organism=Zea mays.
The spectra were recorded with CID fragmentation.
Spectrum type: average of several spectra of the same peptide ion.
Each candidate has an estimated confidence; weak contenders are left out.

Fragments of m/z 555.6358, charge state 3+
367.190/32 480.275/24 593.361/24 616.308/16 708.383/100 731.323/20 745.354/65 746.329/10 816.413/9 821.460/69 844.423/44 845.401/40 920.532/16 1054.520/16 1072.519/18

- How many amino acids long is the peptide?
  The peptide has 14 residues.

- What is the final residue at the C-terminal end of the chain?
  The residue is lysine (K).

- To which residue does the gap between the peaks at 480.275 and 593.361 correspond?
  The gap comes to 113.086. The residue that fits is leucine or isoleucine (L/I), residue mass 113.084.

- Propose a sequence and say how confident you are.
  LKENMEVLDILYGK (prob. 0.99)

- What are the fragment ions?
  367.190 is y3, 480.275 is y4, 593.361 is y5, 616.308 is b5, 708.383 is y6, 745.354 is b6, 816.413 is a7, 821.460 is y7, 844.423 is b7, 920.532 is y8, 1054.520 is b9-H2O, 1072.519 is b9